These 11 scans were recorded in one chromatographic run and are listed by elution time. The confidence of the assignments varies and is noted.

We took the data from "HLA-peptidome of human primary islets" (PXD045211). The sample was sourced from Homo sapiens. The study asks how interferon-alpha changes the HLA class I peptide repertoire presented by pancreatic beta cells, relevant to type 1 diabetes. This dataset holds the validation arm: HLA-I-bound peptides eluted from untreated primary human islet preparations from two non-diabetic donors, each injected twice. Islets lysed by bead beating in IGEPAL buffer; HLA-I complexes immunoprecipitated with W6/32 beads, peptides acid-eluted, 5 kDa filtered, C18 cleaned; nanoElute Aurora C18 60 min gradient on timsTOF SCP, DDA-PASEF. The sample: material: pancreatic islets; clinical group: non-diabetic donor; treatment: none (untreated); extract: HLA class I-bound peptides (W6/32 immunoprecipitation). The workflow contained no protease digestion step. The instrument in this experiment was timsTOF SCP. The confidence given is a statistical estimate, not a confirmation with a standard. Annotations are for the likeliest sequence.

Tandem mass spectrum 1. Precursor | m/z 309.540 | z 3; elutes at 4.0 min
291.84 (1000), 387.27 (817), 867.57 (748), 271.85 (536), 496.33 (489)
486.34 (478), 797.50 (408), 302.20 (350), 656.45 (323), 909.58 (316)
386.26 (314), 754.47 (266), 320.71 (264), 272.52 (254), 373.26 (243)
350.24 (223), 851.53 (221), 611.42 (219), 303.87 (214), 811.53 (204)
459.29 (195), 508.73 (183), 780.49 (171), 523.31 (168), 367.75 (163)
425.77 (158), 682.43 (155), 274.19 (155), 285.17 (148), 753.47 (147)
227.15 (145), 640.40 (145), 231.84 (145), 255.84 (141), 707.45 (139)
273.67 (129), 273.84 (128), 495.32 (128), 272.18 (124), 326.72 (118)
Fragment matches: none
Best hit: no peptide assigned
Precursor neutral mass: 925.598 Da

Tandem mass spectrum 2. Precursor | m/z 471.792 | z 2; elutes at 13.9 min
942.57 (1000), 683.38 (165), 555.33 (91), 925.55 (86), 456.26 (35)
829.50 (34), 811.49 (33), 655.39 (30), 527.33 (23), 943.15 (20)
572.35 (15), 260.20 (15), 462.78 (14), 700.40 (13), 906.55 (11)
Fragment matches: y2 at 260.20, b4 at 456.26, b5 at 555.33, b6 at 683.38, b7 at 811.49, a5 at 527.33, a6 at 655.39, p-18^2+ at 462.78, p at 942.57
Best hit: VRAEVQKL
Conf.: fairly confident
Chemical formula: C41H75N13O12
Bonds covered: 4 of 7
Precursor neutral mass: 941.569 Da

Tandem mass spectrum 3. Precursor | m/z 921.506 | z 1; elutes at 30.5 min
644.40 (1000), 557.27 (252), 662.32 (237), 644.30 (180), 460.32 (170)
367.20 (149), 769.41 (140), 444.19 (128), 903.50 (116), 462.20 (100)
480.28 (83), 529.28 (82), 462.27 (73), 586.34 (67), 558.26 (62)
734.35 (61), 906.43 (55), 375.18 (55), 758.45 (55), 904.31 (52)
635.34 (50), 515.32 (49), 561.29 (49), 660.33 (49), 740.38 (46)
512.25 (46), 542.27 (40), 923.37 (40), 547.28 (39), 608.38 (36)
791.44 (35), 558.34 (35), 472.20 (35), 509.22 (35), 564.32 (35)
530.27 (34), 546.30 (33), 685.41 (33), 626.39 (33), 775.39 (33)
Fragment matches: y4 at 460.32, y6 at 644.40, y7 at 758.45, b4 at 462.20, y6-18 at 626.39, b4-18 at 444.19, b5-18 at 557.27, b5-17 at 558.26, p-18 at 903.50
Best hit: YNPSLKSL
Conf.: fairly confident
Chemical formula: C42H68N10O13
Bonds covered: 3 of 7
Precursor neutral mass: 920.499 Da

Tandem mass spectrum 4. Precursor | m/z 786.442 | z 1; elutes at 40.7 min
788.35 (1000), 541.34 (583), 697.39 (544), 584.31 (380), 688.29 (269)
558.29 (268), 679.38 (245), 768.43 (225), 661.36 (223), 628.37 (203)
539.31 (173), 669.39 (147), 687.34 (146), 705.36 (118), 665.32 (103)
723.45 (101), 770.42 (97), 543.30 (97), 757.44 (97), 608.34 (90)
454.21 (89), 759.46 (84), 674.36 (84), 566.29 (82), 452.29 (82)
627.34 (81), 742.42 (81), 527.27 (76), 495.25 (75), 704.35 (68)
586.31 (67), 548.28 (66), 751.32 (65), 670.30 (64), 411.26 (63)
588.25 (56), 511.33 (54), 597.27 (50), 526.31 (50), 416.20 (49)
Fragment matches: y6 at 541.34, y7 at 628.37, b7 at 584.31, b8 at 697.39, b7-18 at 566.29, b8-18 at 679.38, a8 at 669.39, p-18 at 768.43, internal PAGLL at 452.29
Best hit: ASSPAGLLA
Conf.: tentative
Next best: TGSPALGLA (doubtful)
Precursor neutral mass: 785.435 Da

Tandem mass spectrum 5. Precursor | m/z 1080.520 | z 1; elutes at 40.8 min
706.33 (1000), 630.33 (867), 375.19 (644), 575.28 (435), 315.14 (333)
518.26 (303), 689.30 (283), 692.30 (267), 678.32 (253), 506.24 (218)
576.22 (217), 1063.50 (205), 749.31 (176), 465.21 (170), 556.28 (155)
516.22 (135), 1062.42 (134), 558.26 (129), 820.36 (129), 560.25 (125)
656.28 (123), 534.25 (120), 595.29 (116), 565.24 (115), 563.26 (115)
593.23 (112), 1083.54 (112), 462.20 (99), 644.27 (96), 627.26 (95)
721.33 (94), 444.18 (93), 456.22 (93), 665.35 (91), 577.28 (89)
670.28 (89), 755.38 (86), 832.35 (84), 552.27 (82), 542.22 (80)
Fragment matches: y4 at 375.19, y5 at 506.24, y6 at 563.26, y7 at 692.30, y8 at 820.36, b4 at 518.26, b5 at 575.28, b6 at 706.33, b5-17 at 558.26, b6-17 at 689.30, p-17 at 1063.50, internal QEG at 315.14
Best hit: FLQEGMPTSA
Conf.: fairly confident
Chemical formula: C47H73N11O16S
Bonds covered: 5 of 9
Precursor neutral mass: 1079.513 Da

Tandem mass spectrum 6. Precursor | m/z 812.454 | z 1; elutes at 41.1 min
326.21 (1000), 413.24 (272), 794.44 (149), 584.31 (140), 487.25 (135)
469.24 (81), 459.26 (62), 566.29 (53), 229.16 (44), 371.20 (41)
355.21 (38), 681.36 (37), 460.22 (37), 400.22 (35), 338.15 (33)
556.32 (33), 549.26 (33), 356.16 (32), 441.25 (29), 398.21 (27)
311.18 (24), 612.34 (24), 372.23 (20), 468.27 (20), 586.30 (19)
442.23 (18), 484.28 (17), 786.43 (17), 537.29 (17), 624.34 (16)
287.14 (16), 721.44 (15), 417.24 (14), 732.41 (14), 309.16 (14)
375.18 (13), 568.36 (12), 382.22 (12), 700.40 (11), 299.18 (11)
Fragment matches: y2 at 229.16, y3 at 326.21, y4 at 413.24, y5 at 484.28, b5 at 400.22, b6 at 487.25, b7 at 584.31, b8 at 681.36, y7-18 at 624.34, b4-18 at 311.18, b6-18 at 469.24, b7-18 at 566.29, a5 at 372.23, a6 at 459.26, a7 at 556.32, p-18 at 794.44
Best hit: GLSAASPPL
Conf.: fairly confident
Next best: GLQTSPPI (doubtful)
Chemical formula: C36H61N9O12
Bonds covered: 5 of 8
Precursor neutral mass: 811.447 Da

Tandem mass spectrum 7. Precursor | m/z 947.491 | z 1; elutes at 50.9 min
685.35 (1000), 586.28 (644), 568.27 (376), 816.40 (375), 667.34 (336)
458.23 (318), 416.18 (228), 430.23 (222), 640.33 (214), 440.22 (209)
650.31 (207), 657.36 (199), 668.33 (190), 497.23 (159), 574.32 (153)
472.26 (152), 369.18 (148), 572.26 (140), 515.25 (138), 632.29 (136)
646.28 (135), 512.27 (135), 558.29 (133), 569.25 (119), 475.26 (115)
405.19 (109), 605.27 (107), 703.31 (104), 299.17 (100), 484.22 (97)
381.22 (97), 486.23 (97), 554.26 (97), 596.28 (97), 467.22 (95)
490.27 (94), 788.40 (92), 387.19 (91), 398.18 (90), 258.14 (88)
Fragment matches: y4 at 490.27, b3 at 387.19, b4 at 458.23, b5 at 586.28, b6 at 685.35, b7 at 816.40, y4-18 at 472.26, b4-18 at 440.22, b5-18 at 568.27, b5-17 at 569.25, b6-18 at 667.34, b6-17 at 668.33, a4 at 430.23, a5 at 558.29, a6 at 657.36, a7 at 788.40, internal EK at 258.14, internal AQV at 299.17
Best hit: EEKAQVML
Conf.: leaning
Next best: GLSEAQVML (doubtful)
Precursor neutral mass: 946.484 Da

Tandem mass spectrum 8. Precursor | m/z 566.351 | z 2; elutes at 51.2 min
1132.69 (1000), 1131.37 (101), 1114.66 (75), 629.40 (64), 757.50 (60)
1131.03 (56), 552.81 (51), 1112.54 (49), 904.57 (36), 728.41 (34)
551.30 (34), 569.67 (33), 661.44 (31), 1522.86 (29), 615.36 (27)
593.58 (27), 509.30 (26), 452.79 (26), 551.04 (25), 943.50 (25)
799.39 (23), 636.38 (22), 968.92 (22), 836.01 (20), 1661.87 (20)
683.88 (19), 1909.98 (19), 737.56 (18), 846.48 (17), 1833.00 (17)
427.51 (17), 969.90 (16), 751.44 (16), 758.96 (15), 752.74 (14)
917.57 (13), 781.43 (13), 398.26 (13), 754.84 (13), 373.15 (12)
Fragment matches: none
Best hit: none found
Precursor neutral mass: 1130.687 Da

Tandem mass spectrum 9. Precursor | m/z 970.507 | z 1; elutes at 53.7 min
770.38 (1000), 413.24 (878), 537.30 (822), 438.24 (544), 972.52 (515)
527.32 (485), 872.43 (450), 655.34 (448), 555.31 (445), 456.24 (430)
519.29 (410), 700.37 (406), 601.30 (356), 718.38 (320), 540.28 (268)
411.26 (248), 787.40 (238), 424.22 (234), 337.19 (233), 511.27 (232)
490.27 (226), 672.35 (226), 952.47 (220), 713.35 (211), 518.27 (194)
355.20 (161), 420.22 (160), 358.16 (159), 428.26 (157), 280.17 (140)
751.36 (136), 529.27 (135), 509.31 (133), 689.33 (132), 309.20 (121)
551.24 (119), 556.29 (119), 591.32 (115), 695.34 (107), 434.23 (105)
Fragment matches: y4 at 529.27, y6 at 713.35, y7 at 770.38, b4 at 355.20, b6 at 555.31, b7 at 718.38, y4-18 at 511.27, y6-18 at 695.34, b4-18 at 337.19, b5-18 at 424.22, b6-18 at 537.30, b7-18 at 700.37, b8-18 at 787.40, a6 at 527.32, p-18 at 952.47
Best hit: VTGPSIYSF
Conf.: confident
Chemical formula: C46H67N9O14
Bonds covered: 6 of 8
Precursor neutral mass: 969.500 Da

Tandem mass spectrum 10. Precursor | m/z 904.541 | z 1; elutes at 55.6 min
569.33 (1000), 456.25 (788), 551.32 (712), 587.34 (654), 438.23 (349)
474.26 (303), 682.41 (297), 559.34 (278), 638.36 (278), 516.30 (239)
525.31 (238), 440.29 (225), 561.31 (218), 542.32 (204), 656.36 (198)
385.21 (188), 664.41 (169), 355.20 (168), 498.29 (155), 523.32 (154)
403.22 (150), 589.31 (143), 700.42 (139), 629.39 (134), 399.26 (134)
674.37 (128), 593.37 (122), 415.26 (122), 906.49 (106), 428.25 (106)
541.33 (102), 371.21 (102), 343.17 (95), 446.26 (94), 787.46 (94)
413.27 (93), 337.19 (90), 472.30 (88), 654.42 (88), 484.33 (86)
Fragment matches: b5 at 474.26, b6 at 587.34, b7 at 700.42, b8 at 787.46, y4-18 at 413.27, b4-18 at 355.20, b5-18 at 456.25, b6-18 at 569.33, b7-18 at 682.41, a5 at 446.26, a6 at 559.34, internal LTST at 403.22, internal STLI at 415.26
Best hit: ALTSTLISV
Conf.: leaning
Next best: SSVSLLSVL (doubtful)
Precursor neutral mass: 903.534 Da

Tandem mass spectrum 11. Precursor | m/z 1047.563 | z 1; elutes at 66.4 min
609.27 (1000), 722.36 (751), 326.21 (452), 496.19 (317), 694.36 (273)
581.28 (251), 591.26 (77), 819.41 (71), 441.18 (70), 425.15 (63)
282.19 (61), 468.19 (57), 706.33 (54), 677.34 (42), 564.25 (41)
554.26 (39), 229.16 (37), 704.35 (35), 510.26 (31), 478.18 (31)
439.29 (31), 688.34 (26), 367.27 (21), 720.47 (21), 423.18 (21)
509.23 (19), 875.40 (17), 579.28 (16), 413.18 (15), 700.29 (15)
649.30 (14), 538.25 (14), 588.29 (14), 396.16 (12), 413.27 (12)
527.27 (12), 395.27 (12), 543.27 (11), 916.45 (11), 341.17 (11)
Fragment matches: y2 at 229.16, y3 at 326.21, y4 at 439.29, b5 at 609.27, b6 at 722.36, b7 at 819.41, b5-18 at 591.26, b6-18 at 704.35, a5 at 581.28, a6 at 694.36
Best hit: YLMNSIPLP
Conf.: leaning
Precursor neutral mass: 1046.556 Da